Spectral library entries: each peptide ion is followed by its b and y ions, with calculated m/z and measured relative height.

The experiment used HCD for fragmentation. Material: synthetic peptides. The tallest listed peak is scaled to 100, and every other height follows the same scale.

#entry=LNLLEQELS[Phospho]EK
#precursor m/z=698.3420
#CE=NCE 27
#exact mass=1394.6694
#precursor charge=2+
No.	M/Z	intensity	Ion
1	147.113	8	y1
2	228.134	100	b2
3	341.218	63	b3
4	443.154	14	y3
5	454.302	5	b4
6	556.238	7	y4
7	584.779	7	y9(2+)
8	813.339	5	y6
9	840.446	6	b7
10	942.382	38	y7
11	1055.466	55	y8
12	1168.550	35	y9
13	1282.593	7	y10
END

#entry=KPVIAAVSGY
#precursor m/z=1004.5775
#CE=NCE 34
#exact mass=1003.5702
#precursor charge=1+
No.	M/Z	intensity	Ion
1	182.081	6	y1
2	226.155	38	b2
3	239.103	5	y2
4	325.223	95	b3
5	326.135	7	y3
6	425.203	3	y4
7	438.307	84	b4
8	496.240	2	y5
9	509.345	65	b5
10	580.382	100	b6
11	679.450	67	b7
12	766.482	16	b8
13	823.504	5	b9
14	876.483	2	y9
END

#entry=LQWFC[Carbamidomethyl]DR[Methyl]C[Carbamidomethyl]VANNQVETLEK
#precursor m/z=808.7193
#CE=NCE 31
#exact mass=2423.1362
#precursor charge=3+
No.	M/Z	intensity	Ion
1	147.113	3	y1
2	242.150	37	b2
3	276.155	5	y2
4	389.239	4	y3
5	428.229	5	b3
6	490.287	8	y4
7	619.330	9	y5
8	640.289	3	b9(2+)
9	718.398	9	y6
10	787.901	5	y13(2+)
11	845.415	4	y14(2+)
12	846.457	3	y7
13	925.430	16	y15(2+)
14	960.500	4	y8
15	998.964	39	y16(2+)
16	1074.543	8	y9
17	1092.004	100	y17(2+)
18	1145.580	7	y10
19	1156.033	3	y18(2+)
20	1279.571	1	b9
END

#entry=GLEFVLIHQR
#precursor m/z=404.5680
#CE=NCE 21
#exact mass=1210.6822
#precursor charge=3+
No.	M/Z	intensity	Ion
1	171.113	30	b2
2	175.119	3	y1
3	220.622	3	y3(2+)
4	277.164	5	y4(2+)
5	300.155	4	b3
6	303.178	6	y2
7	333.706	22	y5(2+)
8	383.240	23	y6(2+)
9	440.236	27	y3
10	456.774	45	y7(2+)
11	521.296	100	y8(2+)
12	553.320	21	y4
13	666.405	26	y5
14	765.473	9	y6
END

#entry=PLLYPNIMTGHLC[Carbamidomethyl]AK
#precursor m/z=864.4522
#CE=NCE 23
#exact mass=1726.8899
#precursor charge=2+
No.	M/Z	intensity	Ion
1	211.144	12	b2
2	324.228	35	b3
3	378.181	3	y3
4	487.292	32	b4
5	491.265	3	y4
6	621.310	15	y11(2+)
7	685.345	2	y6
8	702.842	20	y12(2+)
9	755.881	3	b13(2+)
10	759.384	19	y13(2+)
11	786.393	4	y7
12	791.399	4	b14(2+)
13	811.471	4	b7
14	815.926	5	y14(2+)
15	917.433	11	y8
16	942.512	2	b8
17	1030.517	2	y9
18	1144.560	4	y10
19	1237.640	4	b11
20	1241.613	100	y11
21	1350.724	3	b12
22	1404.676	19	y12
23	1517.760	6	y13
END

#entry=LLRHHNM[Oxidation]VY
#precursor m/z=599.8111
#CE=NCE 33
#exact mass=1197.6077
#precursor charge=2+
No.	M/Z	intensity	Ion
1	182.081	10	y1
2	329.201	5	b5(2+)
3	383.277	20	b3
4	386.222	46	b6(2+)
5	428.185	4	y3
6	459.740	100	b7(2+)
7	509.274	35	b8(2+)
8	520.335	22	b4
9	543.269	5	y8(2+)
10	657.394	36	b5
11	679.287	9	y5
12	771.437	15	b6
13	816.346	7	y6
14	972.447	7	y7
END

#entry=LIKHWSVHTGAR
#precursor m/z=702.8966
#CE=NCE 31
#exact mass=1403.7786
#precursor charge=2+
No.	M/Z	intensity	Ion
1	175.119	7	y1
2	227.175	5	b2
3	303.178	5	y3
4	355.270	3	b3
5	404.225	9	y4
6	457.236	6	y8(2+)
7	492.329	9	b4
8	525.765	87	y9(2+)
9	541.284	16	y5
10	589.812	65	y10(2+)
11	640.353	12	y6
12	646.355	10	y11(2+)
13	678.409	12	b5
14	727.385	66	y7
15	765.441	2	b6
16	864.509	4	b7
17	913.464	100	y8
18	1001.568	3	b8
19	1050.523	65	y9
20	1178.618	13	y10
END

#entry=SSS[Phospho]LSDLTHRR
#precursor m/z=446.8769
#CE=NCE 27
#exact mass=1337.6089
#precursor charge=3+
No.	M/Z	intensity	Ion
1	175.071	25	b2
2	175.119	10	y1
3	234.643	1	y3(2+)
4	285.167	3	y4(2+)
5	341.709	52	y5(2+)
6	342.070	3	b3
7	399.222	12	y6(2+)
8	442.738	100	y7(2+)
9	468.279	1	y3
10	499.281	62	y8(2+)
11	582.780	34	y9(2+)
12	626.296	3	y10(2+)
END

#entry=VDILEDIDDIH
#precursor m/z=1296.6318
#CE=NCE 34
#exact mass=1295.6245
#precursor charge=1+
No.	M/Z	intensity	Ion
1	156.077	100	y1
2	215.103	12	b2
3	269.161	32	y2
4	328.187	83	b3
5	384.188	16	y3
6	441.271	20	b4
7	499.215	23	y4
8	570.313	14	b5
9	612.299	15	y5
10	685.340	34	b6
11	727.326	8	y6
12	798.424	6	b7
13	856.368	7	y7
14	913.451	2	b8
15	969.452	3	y8
16	1028.478	7	b9
17	1082.536	3	y9
END